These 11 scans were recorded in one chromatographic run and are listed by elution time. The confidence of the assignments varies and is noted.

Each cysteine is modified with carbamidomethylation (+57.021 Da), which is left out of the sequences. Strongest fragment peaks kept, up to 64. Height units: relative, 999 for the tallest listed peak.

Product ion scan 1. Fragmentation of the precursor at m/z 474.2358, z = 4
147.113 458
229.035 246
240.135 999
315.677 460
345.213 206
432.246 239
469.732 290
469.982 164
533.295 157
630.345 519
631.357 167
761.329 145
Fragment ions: 147.113: y1 +K | 345.213: y3 +PT | 432.246: y4 +S | 533.295: y5 +T | 630.345: y6 +P | 315.677: y6²⁺ | 240.135: b2-H2O | 761.329: b6-H2O | 469.732: precursor-H2O⁴⁺ | 469.982: precursor-NH3⁴⁺
Proposed peptide: EKS(+79.97)PEKVEEKPTSPTK, high

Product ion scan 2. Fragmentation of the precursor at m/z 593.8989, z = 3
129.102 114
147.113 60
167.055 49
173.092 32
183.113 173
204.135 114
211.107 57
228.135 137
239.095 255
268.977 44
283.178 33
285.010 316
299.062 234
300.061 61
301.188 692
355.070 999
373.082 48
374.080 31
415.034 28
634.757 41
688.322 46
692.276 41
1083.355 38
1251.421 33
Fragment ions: 147.113: y1 +K | 204.135: y2 +G | 301.188: y3 +P | 688.322: y7 | 228.135: b2 +LN | 129.102: y1-H2O | 283.178: y3-H2O | 634.757: y13-H3PO4²⁺ | 692.276: y14-H3PO4²⁺ | 211.107: b2-NH3
Proposed peptide: LNADS(+79.97)DDGSHGSQDPGK, low / LNADSDDGS(+79.97)HGSQDPGK, very low

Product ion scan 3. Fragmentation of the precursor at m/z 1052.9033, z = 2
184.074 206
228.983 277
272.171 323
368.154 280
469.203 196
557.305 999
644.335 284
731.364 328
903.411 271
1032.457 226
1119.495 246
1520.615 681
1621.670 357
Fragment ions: 272.171: y2 +PR | 557.305: y5 +PST | 644.335: y6 +S | 731.364: y7 +S | 903.411: y9 +GD | 1032.457: y10 +E | 1119.495: y11 +S | 1520.615: y15 | 1621.670: y16 +T | 184.074: b3-H3PO4
Proposed peptide: S(+79.97)GGTTTGNDDSEGDSSPSTPR, high / SGGT(+79.97)TTGNDDSEGDSSPSTPR, very low

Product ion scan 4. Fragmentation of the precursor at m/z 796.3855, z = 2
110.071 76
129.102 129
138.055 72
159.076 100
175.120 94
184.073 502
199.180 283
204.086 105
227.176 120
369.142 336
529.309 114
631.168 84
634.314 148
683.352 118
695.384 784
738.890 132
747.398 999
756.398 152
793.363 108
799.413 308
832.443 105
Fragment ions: 529.309: y4 | 793.363: y6 +PS(+79.97) | 227.176: b2 +LL | 799.413: b7 | 129.102: y1-H2O | 695.384: y6-H3PO4 | 832.443: y7-H3PO4 | 634.314: y11-H3PO4²⁺ | 199.180: a2 | 747.398: precursor-H3PO4²⁺ | 159.076: internal SA | 110.071: immonium H
Proposed peptide: LLSANYHPS(+79.97)PERK, high

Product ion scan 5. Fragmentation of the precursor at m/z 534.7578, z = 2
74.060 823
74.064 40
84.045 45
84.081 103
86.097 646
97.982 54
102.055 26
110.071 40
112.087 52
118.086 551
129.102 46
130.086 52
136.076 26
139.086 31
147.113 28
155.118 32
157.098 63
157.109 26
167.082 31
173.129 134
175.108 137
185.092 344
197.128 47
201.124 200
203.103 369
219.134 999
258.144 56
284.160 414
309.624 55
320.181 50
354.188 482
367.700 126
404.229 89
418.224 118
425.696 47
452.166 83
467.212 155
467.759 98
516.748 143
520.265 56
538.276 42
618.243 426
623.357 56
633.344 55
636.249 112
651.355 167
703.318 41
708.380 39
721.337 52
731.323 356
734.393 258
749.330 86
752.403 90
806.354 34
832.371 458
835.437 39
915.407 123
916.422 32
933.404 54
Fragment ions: 118.086: y1 +V | 219.134: y2 +T | 320.181: y3 +T | 452.166: b3 +RQS(+79.97) | 636.249: b5 +PS | 749.330: b6 +L | 425.696: b7²⁺ +T | 201.124: y2-H2O | 354.188: b3-H3PO4 | 538.276: b5-H3PO4 | 618.243: b5-H2O | 309.624: b5-H2O²⁺ | 651.355: b6-H3PO4 | 731.323: b6-H2O | 752.403: b7-H3PO4 | 832.371: b7-H2O | 467.212: b8-H2O²⁺ | 721.337: a6 | 157.098: internal PS-CO | 167.082: internal PS-H2O | 175.108: internal TT-CO | 185.092: internal PS | 203.103: internal TT | 74.060: immonium T | 84.045: immonium Q-NH3 | 86.097: immonium L/I | 112.087: immonium R-NH3
Proposed peptide: RQS(+79.97)PSLTTV, very high

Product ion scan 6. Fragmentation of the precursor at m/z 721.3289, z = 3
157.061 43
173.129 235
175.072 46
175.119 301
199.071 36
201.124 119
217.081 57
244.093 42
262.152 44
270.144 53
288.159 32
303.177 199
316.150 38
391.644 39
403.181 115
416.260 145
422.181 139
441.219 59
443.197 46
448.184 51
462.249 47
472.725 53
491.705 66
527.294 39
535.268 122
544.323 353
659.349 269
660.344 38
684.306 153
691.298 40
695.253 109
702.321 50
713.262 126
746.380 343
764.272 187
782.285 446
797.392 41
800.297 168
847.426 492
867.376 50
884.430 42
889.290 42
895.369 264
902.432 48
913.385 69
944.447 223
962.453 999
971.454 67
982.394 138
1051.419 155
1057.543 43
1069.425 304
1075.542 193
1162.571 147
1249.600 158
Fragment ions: 175.119: y1 +R | 303.177: y2 +Q | 416.260: y3 +I | 544.323: y4 +Q | 659.349: y5 +D | 746.380: y6 +S | 847.426: y7 +T | 962.453: y8 +D | 1075.542: y9 +I | 1162.571: y10 +S | 1249.600: y11 +S | 713.262: b6 | 800.297: b7 +S | 913.385: b8 +I | 527.294: y4-NH3 | 944.447: y8-H2O | 472.725: y8-H2O²⁺ | 441.219: b4-H3PO4 | 695.253: b6-H2O | 702.321: b7-H3PO4 | 782.285: b7-H2O | 391.644: b7-H2O²⁺ | 895.369: b8-H2O | 448.184: b8-H2O²⁺ | 902.432: b9-H3PO4 | 982.394: b9-H2O | 491.705: b9-H2O²⁺ | 1069.425: b10-H2O | 157.061: internal SS-H2O | 173.129: internal SI-CO | 175.072: internal SS | 199.071: internal DT-H2O | 201.124: internal SI | 217.081: internal DT | 244.093: internal DQ | 316.150: internal SID | 403.181: internal SSID
Proposed peptide: RTNS(+79.97)SSSISSIDTSDQIQR, low / RT(+79.97)NSSSSISSIDTSDQIQR, very low / RTNSS(+79.97)SSISSIDTSDQIQR, very low

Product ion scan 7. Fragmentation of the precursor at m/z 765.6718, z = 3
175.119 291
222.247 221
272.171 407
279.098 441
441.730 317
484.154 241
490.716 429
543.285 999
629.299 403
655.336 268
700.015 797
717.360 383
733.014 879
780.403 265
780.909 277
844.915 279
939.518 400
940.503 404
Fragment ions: 175.119: y1 +R | 272.171: y2 +P | 543.285: y5 +PSS | 490.716: y8²⁺ +NRS(+79.97) | 279.098: b2 +YD | 441.730: y8-H3PO4²⁺ | 655.336: y12-H3PO4²⁺ | 780.403: y14-H3PO4²⁺ | 844.915: y15-H3PO4²⁺ | 733.014: precursor-H3PO4³⁺ | 780.909: y14-H3PO4²⁺ M+1
Proposed peptide: YDETEHLLAQDNRS(+79.97)PSSPR, moderate / YDETEHLLAQDNRSPSS(+79.97)PR, very low

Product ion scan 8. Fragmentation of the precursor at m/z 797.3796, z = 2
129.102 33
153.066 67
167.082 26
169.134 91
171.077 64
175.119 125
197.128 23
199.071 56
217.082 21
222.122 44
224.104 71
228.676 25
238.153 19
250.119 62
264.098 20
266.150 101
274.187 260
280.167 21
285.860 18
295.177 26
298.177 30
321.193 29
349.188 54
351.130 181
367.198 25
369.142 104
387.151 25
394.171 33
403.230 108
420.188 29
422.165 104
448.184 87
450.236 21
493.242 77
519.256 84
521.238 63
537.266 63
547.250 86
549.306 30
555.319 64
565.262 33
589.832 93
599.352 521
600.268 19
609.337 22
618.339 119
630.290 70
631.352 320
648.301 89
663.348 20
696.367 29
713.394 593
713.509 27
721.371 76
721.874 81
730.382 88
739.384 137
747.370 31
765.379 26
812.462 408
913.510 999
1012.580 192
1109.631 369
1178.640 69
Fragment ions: 175.119: y1 +R | 274.187: y2 +V | 403.230: y3 +E | 599.352: y5 +PV | 713.394: y6 +N | 812.462: y7 +V | 913.510: y8 +T | 1012.580: y9 +V | 1109.631: y10 +P | 555.319: y10²⁺ | 217.082: b2 +ES | 696.367: y6-NH3 | 589.832: y11-H3PO4²⁺ | 199.071: b2-H2O | 387.151: b4-H3PO4 | 169.134: internal PV-CO | 197.128: internal PV | 280.167: internal PVT-H2O | 298.177: internal PVT
Proposed peptide: ESTS(+79.97)PVTVNPVEVR, very high

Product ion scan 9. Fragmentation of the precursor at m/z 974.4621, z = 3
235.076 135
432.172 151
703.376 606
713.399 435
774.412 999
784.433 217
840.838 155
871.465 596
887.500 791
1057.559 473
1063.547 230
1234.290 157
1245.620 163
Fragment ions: 713.399: y7 | 784.433: y8 +A | 871.465: y9 +S | 1057.559: y11 +SV | 1245.620: y23²⁺ | 432.172: b5
Proposed peptide: DSAGTPST(+79.97)PRDDKNQTLSVSAPDLAAAR, very low / DSAGTPS(+79.97)TPRDDKNQTLSVSAPDLAAAR, very low / DSAGTPSTPRDDKNQT(+79.97)LSVSAPDLAAAR, very low

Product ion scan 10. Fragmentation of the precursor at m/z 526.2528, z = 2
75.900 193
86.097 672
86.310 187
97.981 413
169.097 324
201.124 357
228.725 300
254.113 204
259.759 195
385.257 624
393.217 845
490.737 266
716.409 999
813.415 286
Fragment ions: 385.257: y3 +PLR | 716.409: y6 +PSF | 490.737: y8²⁺ +PS(+79.97) | 169.097: b2 +AP | 393.217: y7-H3PO4²⁺ | 86.097: immonium L/I
Proposed peptide: APS(+79.97)PSFPLR, very high

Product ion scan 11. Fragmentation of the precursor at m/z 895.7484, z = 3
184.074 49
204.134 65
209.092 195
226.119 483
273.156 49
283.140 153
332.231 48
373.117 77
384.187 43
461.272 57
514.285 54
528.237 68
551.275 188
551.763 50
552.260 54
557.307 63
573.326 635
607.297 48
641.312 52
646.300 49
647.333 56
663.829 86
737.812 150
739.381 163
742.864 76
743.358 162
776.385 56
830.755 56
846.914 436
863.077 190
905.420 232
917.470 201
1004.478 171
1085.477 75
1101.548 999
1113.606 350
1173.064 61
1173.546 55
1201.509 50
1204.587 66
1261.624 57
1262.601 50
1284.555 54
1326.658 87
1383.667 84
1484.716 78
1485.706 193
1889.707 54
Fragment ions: 204.134: y2 +GK | 332.231: y3 +K | 461.272: y4 +E | 647.333: y6 +AD | 776.385: y7 +E | 905.420: y8 +E | 1004.478: y9 +V | 1101.548: y10 +P | 551.275: y10²⁺ | 1326.658: y12 +PQ | 663.829: y12²⁺ | 1383.667: y13 +G | 1484.716: y14 +T | 742.864: y14²⁺ | 1201.509: b10 | 226.119: b2-H2O | 528.237: b5-H3PO4 | 1204.587: b11-H3PO4 | 1284.555: b11-H2O | 1261.624: b12-H3PO4 | 863.077: precursor-H3PO4³⁺ | 283.140: internal GPQ | 384.187: internal TGPQ
Proposed peptide: DKSNT(+79.97)LESFVTGPQPVEEADEKGK, very low / DKS(+79.97)NTLESFVTGPQPVEEADEKGK, very low / DKSNTLES(+79.97)FVTGPQPVEEADEKGK, very low

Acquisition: The sample was sourced from Caenorhabditis elegans. The study asks how C. elegans encodes a learned salt concentration, and seeks neuronal targets of the kinase PKC-1. Neuron-specific proteins were biotinylated by pan-neuronal TurboID and enriched with streptavidin. Total and phosphopeptide profiles were then compared between pkc-1 loss-of-function mutants and worms expressing gain-of-function pkc-1 pan-neuronally, in triplicate. Experimental condition: material: whole animals, neuronal proteins labelled by TurboID; genotype: pan-neuronal pkc-1(A160E) gain of function; pan-neuronal TurboID; time: young adult; extract: streptavidin-enriched proteins, phosphopeptides. Proteolysis: trypsin. Recorded with HCD fragmentation (instrument: Q Exactive HF).